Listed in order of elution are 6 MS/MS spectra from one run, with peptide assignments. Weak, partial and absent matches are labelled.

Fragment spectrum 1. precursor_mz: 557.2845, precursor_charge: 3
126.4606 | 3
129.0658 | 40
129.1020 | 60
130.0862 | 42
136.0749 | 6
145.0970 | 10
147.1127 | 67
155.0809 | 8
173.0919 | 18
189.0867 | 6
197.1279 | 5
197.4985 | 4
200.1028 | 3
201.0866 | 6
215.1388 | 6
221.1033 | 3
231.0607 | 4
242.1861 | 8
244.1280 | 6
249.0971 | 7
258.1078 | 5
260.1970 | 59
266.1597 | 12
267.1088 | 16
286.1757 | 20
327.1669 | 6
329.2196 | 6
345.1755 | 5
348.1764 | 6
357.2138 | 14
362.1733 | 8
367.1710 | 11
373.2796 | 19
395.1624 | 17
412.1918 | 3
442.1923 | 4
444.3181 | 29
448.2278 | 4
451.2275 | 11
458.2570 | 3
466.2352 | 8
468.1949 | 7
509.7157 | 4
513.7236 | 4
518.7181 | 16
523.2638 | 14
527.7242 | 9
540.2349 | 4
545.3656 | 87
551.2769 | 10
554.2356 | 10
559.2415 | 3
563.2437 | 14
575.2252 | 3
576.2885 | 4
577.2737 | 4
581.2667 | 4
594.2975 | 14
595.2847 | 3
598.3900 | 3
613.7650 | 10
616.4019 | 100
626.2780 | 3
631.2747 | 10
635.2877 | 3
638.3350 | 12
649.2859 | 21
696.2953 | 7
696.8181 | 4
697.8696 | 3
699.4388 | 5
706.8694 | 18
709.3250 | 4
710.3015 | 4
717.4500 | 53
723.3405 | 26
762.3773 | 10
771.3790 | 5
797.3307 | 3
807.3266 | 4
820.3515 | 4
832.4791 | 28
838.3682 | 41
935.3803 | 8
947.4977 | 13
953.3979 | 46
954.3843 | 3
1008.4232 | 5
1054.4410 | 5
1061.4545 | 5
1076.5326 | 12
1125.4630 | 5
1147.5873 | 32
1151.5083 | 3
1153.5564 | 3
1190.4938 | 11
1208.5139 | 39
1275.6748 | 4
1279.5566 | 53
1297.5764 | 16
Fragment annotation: 147.1127 [y1]; 260.1970 [y2]; 373.2796 [y3]; 444.3181 [y4]; 545.3656 [y5]; 616.4019 [y6]; 717.4500 [y7]; 832.4791 [y8]; 947.4977 [y9]; 1076.5326 [y10]; 1147.5873 [y11]; 1275.6748 [y12]; 638.3350 [y12²⁺]; 706.8694 [y13²⁺]; 129.0658 [b2]; 258.1078 [b3]; 395.1624 [b4]; 523.2638 [b5]; 594.2975 [b6]; 723.3405 [b7]; 362.1733 [b7²⁺]; 838.3682 [b8]; 953.3979 [b9]; 1054.4410 [b10]; 527.7242 [b10²⁺]; 563.2437 [b11²⁺]; 613.7650 [b12²⁺]; 1297.5764 [b13]; 649.2859 [b13²⁺]; 762.3773 [b15²⁺]; 129.1020 [y1-H2O]; 130.0862 [y1-NH3]; 242.1861 [y2-H2O]; 598.3900 [y6-H2O]; 699.4388 [y7-H2O]; 697.8696 [y13-H2O²⁺]; 576.2885 [b6-H2O]; 577.2737 [b6-NH3]; 820.3515 [b8-H2O]; 935.3803 [b9-H2O]; 468.1949 [b9-H2O²⁺]; 518.7181 [b10-H2O²⁺]; 554.2356 [b11-H2O²⁺]; 1208.5139 [b12-H2O]; 1279.5566 [b13-H2O]; 696.8181 [b14-H2O²⁺]; 367.1710 [a4]; 551.2769 [prec-H2O³⁺]; 145.0970 [internal-TA-CO]; 155.0809 [internal-TA-H2O]; 173.0919 [internal-TA]; 201.0866 [internal-AE]; 231.0607 [internal-DD]; 244.1280 [internal-ATA]; 249.0971 [internal-EH-H2O]; 266.1597 [internal-HK]; 267.1088 [internal-EH]; 286.1757 [internal-TAI]; 345.1755 [internal-TATA]; 357.2138 [internal-ATAI]
Likeliest peptide: GAEHKAEDDTATAILK
Confidence: high
Elemental formula: C70H116N20O27 | Calculated mass: 1668.8319 Da | Cleavages seen: 14 of 15 | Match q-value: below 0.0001

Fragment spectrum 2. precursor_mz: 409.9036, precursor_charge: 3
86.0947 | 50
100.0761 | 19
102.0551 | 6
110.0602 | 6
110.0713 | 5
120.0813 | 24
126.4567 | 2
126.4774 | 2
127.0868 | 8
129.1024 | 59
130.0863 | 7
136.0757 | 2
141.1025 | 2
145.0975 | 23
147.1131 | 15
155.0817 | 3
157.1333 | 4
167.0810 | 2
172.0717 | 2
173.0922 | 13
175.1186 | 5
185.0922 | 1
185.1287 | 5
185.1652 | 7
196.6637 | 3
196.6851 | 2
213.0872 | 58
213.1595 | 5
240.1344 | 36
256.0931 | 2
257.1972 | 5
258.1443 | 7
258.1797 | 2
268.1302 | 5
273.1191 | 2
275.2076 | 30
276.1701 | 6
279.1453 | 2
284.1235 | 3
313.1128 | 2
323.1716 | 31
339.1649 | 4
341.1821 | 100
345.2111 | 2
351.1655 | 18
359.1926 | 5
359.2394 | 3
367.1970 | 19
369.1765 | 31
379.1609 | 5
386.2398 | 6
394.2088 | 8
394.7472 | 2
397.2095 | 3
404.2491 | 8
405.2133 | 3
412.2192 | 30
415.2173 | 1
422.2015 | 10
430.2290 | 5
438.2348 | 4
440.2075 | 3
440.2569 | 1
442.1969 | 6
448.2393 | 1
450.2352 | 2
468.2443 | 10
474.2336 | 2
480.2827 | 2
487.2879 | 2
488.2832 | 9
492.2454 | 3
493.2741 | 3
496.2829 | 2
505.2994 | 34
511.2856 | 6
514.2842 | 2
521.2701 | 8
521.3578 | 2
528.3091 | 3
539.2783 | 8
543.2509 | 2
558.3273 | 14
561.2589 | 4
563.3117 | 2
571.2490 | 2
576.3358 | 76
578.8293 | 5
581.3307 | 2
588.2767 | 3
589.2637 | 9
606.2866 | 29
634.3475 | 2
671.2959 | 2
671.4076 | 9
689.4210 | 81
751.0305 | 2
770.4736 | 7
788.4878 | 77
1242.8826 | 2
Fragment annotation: 147.1131 [y1]; 275.2076 [y2]; 404.2491 [y3]; 505.2994 [y4]; 576.3358 [y5]; 689.4210 [y6]; 345.2111 [y6²⁺]; 788.4878 [y7]; 394.7472 [y7²⁺]; 528.3091 [y10²⁺]; 578.8293 [y11²⁺]; 173.0922 [b2]; 440.2075 [b5]; 539.2783 [b6]; 129.1024 [y1-H2O]; 130.0863 [y1-NH3]; 257.1972 [y2-H2O]; 258.1797 [y2-NH3]; 386.2398 [y3-H2O]; 487.2879 [y4-H2O]; 558.3273 [y5-H2O]; 671.4076 [y6-H2O]; 770.4736 [y7-H2O]; 155.0817 [b2-H2O]; 422.2015 [b5-H2O]; 521.2701 [b6-H2O]; 634.3475 [b7-H2O]; 145.0975 [a2]; 412.2192 [a5]; 511.2856 [a6]; 157.1333 [internal-LA-CO]; 185.1287 [internal-LA]; 185.1652 [internal-IV-CO]; 213.1595 [internal-IV]; 240.1344 [internal-EK-H2O]; 256.0931 [internal-TN(-nh3)G]; 258.1443 [internal-EK]; 268.1302 [internal-N(-nh3)GI]; 341.1821 [internal-TEK-H2O]; 359.1926 [internal-TEK]; 367.1970 [internal-N(-nh3)GIV]; 369.1765 [internal-TN(-nh3)GI]; 415.2173 [internal-LATE]; 430.2290 [internal-ATEK]; 86.0947 [Imm-L/I]; 102.0551 [Imm-E]
Likeliest peptide: ATN(-nh3)GIVLATEKK
Confidence: medium

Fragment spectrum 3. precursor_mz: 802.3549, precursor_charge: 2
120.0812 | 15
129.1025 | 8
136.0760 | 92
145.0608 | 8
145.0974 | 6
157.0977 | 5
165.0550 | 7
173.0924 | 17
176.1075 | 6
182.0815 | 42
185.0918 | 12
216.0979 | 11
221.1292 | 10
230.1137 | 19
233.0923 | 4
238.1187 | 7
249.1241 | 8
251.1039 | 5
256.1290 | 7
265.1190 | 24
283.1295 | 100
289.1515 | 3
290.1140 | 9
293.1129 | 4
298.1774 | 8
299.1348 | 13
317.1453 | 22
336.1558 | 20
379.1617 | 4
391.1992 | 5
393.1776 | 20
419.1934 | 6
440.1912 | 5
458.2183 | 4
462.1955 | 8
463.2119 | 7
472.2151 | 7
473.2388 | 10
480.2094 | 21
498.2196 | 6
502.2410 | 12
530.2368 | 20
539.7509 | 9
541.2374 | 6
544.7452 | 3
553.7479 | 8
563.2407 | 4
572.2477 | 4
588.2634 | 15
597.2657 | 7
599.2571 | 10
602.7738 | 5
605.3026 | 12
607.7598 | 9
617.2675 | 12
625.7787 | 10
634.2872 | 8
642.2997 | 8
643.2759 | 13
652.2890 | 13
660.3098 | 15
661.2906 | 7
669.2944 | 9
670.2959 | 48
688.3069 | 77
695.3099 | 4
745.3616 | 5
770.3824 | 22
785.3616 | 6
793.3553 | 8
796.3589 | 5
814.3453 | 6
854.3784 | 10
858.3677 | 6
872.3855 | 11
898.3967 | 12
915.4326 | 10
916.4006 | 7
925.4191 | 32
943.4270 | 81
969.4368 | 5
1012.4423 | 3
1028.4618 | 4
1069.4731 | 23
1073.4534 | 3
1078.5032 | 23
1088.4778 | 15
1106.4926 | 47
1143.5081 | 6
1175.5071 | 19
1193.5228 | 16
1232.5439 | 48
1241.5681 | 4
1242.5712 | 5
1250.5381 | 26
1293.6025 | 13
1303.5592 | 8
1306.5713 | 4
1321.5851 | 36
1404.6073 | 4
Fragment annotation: 182.0815 [y1]; 283.1295 [y2]; 498.2196 [y5]; 661.2906 [y6]; 916.4006 [y9]; 249.1241 [b2]; 336.1558 [b3]; 393.1776 [b4]; 530.2368 [b5]; 617.2675 [b6]; 688.3069 [b7]; 785.3616 [b8]; 872.3855 [b9]; 943.4270 [b10]; 472.2151 [b10²⁺]; 1106.4926 [b11]; 553.7479 [b11²⁺]; 1193.5228 [b12]; 597.2657 [b12²⁺]; 1250.5381 [b13]; 625.7787 [b13²⁺]; 1321.5851 [b14]; 265.1190 [y2-H2O]; 480.2094 [y5-H2O]; 643.2759 [y6-H2O]; 898.3967 [y9-H2O]; 969.4368 [y10-H2O]; 669.2944 [y14-H2O²⁺]; 599.2571 [b6-H2O]; 670.2959 [b7-H2O]; 854.3784 [b9-H2O]; 925.4191 [b10-H2O]; 463.2119 [b10-H2O²⁺]; 1088.4778 [b11-H2O]; 544.7452 [b11-H2O²⁺]; 1175.5071 [b12-H2O]; 588.2634 [b12-H2O²⁺]; 1232.5439 [b13-H2O]; 652.2890 [b14-H2O²⁺]; 1404.6073 [b15-H2O]; 221.1292 [a2]; 502.2410 [a5]; 660.3098 [a7]; 915.4326 [a10]; 1078.5032 [a11]; 793.3553 [prec-H2O²⁺]; 145.0608 [internal-SG]; 145.0974 [internal-AT-CO]; 157.0977 [internal-PS-CO]; 173.0924 [internal-AT]; 185.0918 [internal-PS]; 216.0979 [internal-SGA]; 230.1137 [internal-GAT]; 233.0923 [internal-YS-H2O]; 238.1187 [internal-SAP-H2O]; 251.1039 [internal-YS]; 256.1290 [internal-SAP]; 317.1453 [internal-SGAT]; 379.1617 [internal-AYSG]; 419.1934 [internal-PSAY]; 120.0812 [Imm-F]; 136.0760 [Imm-Y]
Likeliest peptide: FTSGHSAPSAYSGATY
Confidence: high
Elemental formula: C71H98N18O25 | Calculated mass: 1602.6951 Da | Cleavages seen: 14 of 15 | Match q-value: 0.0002

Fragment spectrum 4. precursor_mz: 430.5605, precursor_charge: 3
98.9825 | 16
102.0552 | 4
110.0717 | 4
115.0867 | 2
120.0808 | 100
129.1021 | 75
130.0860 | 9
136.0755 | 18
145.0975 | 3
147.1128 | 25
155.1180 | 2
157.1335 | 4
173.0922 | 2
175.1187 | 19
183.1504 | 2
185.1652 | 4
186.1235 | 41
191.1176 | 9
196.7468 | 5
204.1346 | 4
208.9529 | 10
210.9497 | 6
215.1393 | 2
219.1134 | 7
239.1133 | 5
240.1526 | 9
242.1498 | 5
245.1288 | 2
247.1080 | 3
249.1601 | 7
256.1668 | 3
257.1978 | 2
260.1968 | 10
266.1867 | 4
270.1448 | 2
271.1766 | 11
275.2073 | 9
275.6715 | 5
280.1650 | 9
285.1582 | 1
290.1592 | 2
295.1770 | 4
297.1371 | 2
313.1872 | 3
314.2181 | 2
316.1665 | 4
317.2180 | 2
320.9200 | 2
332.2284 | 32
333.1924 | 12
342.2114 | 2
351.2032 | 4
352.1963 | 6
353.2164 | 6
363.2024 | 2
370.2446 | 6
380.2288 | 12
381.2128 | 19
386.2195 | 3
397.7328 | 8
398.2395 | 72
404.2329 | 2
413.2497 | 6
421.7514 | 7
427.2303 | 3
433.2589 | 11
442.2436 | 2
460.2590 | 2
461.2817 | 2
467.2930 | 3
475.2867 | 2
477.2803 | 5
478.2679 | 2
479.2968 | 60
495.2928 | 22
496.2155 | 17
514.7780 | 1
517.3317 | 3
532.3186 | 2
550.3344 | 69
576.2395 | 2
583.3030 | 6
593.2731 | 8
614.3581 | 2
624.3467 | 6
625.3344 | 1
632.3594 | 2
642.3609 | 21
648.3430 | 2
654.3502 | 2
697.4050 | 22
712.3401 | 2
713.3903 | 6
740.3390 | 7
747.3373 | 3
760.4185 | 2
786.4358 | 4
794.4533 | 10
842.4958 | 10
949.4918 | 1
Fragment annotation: 147.1128 [y1]; 275.2073 [y2]; 332.2284 [y3]; 479.2968 [y4]; 240.1526 [y4²⁺]; 550.3344 [y5]; 275.6715 [y5²⁺]; 697.4050 [y6]; 794.4533 [y7]; 397.7328 [y7²⁺]; 496.2155 [b4]; 593.2731 [b5]; 297.1371 [b5²⁺]; 740.3390 [b6]; 129.1021 [y1-H2O]; 130.0860 [y1-NH3]; 257.1978 [y2-H2O]; 314.2181 [y3-H2O]; 285.1582 [b3-H3PO4]; 398.2395 [b4-H3PO4]; 495.2928 [b5-H3PO4]; 576.2395 [b5-NH3]; 642.3609 [b6-H3PO4]; 713.3903 [b7-H3PO4]; 712.3401 [a6]; 186.1235 [internal-GK]; 191.1176 [internal-FA-CO]; 219.1134 [internal-FA]; 245.1288 [internal-PF]; 316.1665 [internal-PFA]; 333.1924 [internal-FGK]; 120.0808 [Imm-F]
Likeliest peptide: KS(ph)SLPFAFGKK
Confidence: medium
Other candidates: KSS(ph)LPFAFGKK, very low
These differ only in where the modification sits.

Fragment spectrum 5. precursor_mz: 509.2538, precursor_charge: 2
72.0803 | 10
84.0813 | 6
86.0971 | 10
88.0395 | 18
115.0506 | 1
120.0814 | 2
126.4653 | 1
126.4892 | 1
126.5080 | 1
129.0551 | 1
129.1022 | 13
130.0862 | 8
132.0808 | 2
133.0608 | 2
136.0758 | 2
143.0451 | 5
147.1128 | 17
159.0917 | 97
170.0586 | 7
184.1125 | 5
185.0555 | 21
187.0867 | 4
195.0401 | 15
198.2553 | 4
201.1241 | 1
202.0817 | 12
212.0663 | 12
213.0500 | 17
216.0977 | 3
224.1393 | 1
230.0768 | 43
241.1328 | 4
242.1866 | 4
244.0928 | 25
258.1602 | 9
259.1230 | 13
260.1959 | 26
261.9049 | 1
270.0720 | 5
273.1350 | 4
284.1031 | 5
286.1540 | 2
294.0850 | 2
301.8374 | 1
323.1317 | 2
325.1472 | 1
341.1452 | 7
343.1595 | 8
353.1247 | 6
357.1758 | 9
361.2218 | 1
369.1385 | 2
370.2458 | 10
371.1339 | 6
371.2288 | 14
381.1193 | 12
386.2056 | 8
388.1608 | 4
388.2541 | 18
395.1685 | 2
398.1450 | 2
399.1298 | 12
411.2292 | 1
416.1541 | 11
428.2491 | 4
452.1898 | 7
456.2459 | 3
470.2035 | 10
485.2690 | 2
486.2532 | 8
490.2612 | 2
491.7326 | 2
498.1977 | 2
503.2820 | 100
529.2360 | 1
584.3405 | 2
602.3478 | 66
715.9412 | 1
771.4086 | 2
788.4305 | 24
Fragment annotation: 147.1128 [y1]; 260.1959 [y2]; 388.2541 [y3]; 503.2820 [y4]; 602.3478 [y5]; 788.4305 [y6]; 230.0768 [b2]; 416.1541 [b3]; 129.1022 [y1-H2O]; 130.0862 [y1-NH3]; 242.1866 [y2-H2O]; 370.2458 [y3-H2O]; 371.2288 [y3-NH3]; 485.2690 [y4-H2O]; 486.2532 [y4-NH3]; 771.4086 [y6-NH3]; 386.2056 [y6-NH3²⁺]; 212.0663 [b2-H2O]; 213.0500 [b2-NH3]; 398.1450 [b3-H2O]; 399.1298 [b3-NH3]; 498.1977 [b4-NH3]; 88.0395 [a1]; 202.0817 [a2]; 388.1608 [a3]; 216.0977 [internal-N(deam)Q-CO]; 244.0928 [internal-N(deam)Q]; 258.1602 [internal-WV-CO]; 286.1540 [internal-WV]; 343.1595 [internal-VN(deam)Q]; 357.1758 [internal-N(deam)QL]; 456.2459 [internal-VN(deam)QL]; 529.2360 [internal-WVN(deam)Q]; 72.0803 [Imm-V]; 84.0813 [Imm-K-NH3]; 86.0971 [Imm-L/I]; 159.0917 [Imm-W]
Likeliest peptide: DNWVN(deam)QLK
Confidence: high
Elemental formula: C45H68N12O15 | Calculated mass: 1016.4927 Da | Cleavages seen: 6 of 7 | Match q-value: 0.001

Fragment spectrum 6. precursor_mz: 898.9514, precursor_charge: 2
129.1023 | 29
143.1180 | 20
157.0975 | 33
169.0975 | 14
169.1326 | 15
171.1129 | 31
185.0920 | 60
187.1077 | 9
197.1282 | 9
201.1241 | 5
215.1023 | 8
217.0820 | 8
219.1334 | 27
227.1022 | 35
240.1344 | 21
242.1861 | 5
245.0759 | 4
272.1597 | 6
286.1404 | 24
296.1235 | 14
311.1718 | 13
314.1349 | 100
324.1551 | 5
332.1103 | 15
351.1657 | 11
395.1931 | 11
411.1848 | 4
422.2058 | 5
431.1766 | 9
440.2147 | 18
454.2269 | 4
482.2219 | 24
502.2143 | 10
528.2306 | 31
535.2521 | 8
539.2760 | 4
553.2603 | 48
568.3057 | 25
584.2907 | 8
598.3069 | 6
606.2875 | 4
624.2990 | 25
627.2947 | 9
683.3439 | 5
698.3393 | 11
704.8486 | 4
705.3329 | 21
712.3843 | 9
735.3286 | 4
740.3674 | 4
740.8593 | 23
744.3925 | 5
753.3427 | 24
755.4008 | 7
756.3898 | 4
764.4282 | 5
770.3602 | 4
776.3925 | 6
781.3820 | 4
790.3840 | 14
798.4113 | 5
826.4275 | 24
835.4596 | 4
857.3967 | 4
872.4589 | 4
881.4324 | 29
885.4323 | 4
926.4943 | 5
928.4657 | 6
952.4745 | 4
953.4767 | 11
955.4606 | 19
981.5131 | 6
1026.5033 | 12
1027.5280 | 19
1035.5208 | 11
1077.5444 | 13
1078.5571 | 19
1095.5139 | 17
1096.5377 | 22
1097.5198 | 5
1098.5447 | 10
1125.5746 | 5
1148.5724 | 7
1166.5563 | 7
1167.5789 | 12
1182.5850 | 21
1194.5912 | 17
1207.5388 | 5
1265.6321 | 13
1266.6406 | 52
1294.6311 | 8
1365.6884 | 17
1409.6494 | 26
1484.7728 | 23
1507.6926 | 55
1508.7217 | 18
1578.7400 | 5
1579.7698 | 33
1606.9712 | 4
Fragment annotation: 219.1334 [y2]; 185.0920 [b2]; 314.1349 [b3]; 411.1848 [b4]; 482.2219 [b5]; 553.2603 [b6]; 624.2990 [b7]; 753.3427 [b8]; 881.4324 [b9]; 1077.5444 [b11]; 539.2760 [b11²⁺]; 1578.7400 [b16]; 201.1241 [y2-H2O]; 272.1597 [y3-H2O]; 1027.5280 [y10-NH3]; 296.1235 [b3-H2O]; 535.2521 [b6-H2O]; 606.2875 [b7-H2O]; 735.3286 [b8-H2O]; 781.3820 [b16-NH3²⁺]; 157.0975 [a2]; 286.1404 [a3]; 454.2269 [a5]; 240.1344 [internal-PAA]; 311.1718 [internal-PAAA]; 324.1551 [internal-PEP]; 332.1103 [internal-SED]; 395.1931 [internal-PEPA]; 431.1766 [internal-VSED]; 440.2147 [internal-PAAAE]; 528.2306 [internal-PVSED]; 568.3057 [internal-PAAAEK]; 627.2947 [internal-PVSEDV]
Likeliest peptide: SPEPAAAEKPVSEDVAVT
Confidence: high
Elemental formula: C77H125N19O30 | Calculated mass: 1795.8840 Da | Cleavages seen: 10 of 17 | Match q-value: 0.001

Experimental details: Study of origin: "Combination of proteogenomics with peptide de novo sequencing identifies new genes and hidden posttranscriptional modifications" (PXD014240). Taxon: Sordaria macrospora. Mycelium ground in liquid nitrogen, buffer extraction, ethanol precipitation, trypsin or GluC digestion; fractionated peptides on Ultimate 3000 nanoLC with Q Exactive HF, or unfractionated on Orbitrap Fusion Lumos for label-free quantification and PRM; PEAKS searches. Recorded for this sample: strain: R19027 (wild type); genotype: wild type; genome: PRJNA391581; material: mycelium; time: 7 days; medium: BMM liquid medium; method: trypsin digestion, pH 8. enzyme=trypsin.